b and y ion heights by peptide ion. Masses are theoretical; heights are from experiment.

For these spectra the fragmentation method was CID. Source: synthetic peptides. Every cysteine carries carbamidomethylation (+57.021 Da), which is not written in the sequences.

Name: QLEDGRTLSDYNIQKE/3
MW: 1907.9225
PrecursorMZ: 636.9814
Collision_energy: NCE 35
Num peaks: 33
242.150 51 b2
259.153 51 y4 2+
276.155 282 y2
371.193 38 b3
397.706 26 y6 2+
400.698 26 b7 2+
404.214 179 y3
455.219 13 y7 2+
457.241 51 b8 2+
486.219 51 b4
498.735 64 y8 2+
500.757 38 b9 2+
517.298 154 y4
543.241 13 b5
555.277 90 y9 2+
558.270 51 b10 2+
605.801 51 y10 2+
631.341 90 y5
683.852 51 y11 2+
696.823 64 b12 2+
712.362 679 y12 2+
753.365 115 b13 2+
769.876 371 y13 2+
794.404 359 y6
800.390 128 b7
817.394 166 b14 2+
834.397 999 y14 2+
881.442 948 b15 2+
890.939 51 y15 2+
909.431 115 y7
913.474 13 b8
996.463 230 y8
1000.506 13 b9

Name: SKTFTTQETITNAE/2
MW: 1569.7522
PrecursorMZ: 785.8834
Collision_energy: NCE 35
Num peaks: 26
317.182 20 b3
333.140 30 y3
434.188 220 y4
464.250 100 b4
512.751 40 b9 2+
547.272 150 y5
565.298 150 b5
569.293 30 b10 2+
619.817 30 b11 2+
648.320 240 y6
666.346 210 b6
676.838 110 b12 2+
712.357 519 b13 2+
742.367 40 y13 2+
777.362 330 y7
794.404 80 b7
905.421 200 y8
923.447 330 b8
1006.469 220 y9
1024.495 220 b9
1107.516 120 y10
1137.579 999 b10
1238.626 130 b11
1254.585 30 y11
1352.669 50 b12
1355.633 90 y12

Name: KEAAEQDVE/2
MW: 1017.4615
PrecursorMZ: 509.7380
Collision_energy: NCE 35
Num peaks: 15
200.613 120 b4 2+
258.145 240 b2
329.182 260 b3
362.156 10 y3
386.677 30 b7 2+
400.219 340 b4
436.211 180 b8 2+
490.214 529 y4
529.262 140 b5
619.257 669 y5
657.320 60 b6
690.294 999 y6
761.331 659 y7
871.416 70 b8
890.374 150 y8

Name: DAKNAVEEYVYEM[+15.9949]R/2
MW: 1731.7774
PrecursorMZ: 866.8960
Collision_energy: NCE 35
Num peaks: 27
315.166 30 b3
322.154 100 y2
429.209 90 b4
451.197 100 y3
500.246 130 b5
510.735 10 b9 2+
599.315 240 b6
614.260 430 y4
706.322 10 b12 2+
709.816 10 y11 2+
713.329 230 y5
728.357 120 b7
773.864 260 y12 2+
779.840 10 b13 2+
809.383 589 y13 2+
857.400 20 b8
876.392 310 y6
1005.435 440 y7
1020.463 110 b9
1119.532 260 b10
1134.477 999 y8
1233.546 490 y9
1282.595 100 b11
1304.583 350 y10
1411.638 110 b12
1418.626 420 y11
1558.673 30 b13

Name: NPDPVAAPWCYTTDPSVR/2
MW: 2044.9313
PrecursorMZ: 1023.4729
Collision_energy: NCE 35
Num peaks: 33
327.130 30 b3
361.219 20 y3
424.183 20 b4
458.272 320 y4
523.251 60 b5
549.748 50 y9 2+
573.299 30 y5
594.288 80 b6
642.788 20 y10 2+
665.325 190 b7
674.347 30 y6
691.314 80 y11 2+
726.832 50 y12 2+
762.378 40 b8
775.394 70 y7
860.412 370 y15 2+
917.925 50 y16 2+
938.458 80 y8
948.457 70 b9
966.451 110 y17 2+
1098.488 40 y9
1108.488 30 b10
1271.551 60 b11
1284.568 30 y10
1372.599 30 b12
1381.620 999 y11
1452.658 330 y12
1473.647 20 b13
1523.695 150 y13
1588.674 220 b14
1622.763 30 y14
1719.816 110 y15
1834.843 10 y16

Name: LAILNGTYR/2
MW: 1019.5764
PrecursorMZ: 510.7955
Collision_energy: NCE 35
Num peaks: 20
175.119 132 y1
185.128 384 b2
248.629 22 y4 2+
298.213 714 b3
305.651 11 y5 2+
338.182 241 y2
362.193 11 y6 2+
411.297 406 b4
418.735 999 y7 2+
439.230 99 y3
454.253 329 y8 2+
496.251 582 y4
525.340 88 b5
582.361 44 b6
610.294 768 y5
683.409 33 b7
723.378 680 y6
836.462 494 y7
846.472 44 b8
907.500 143 y8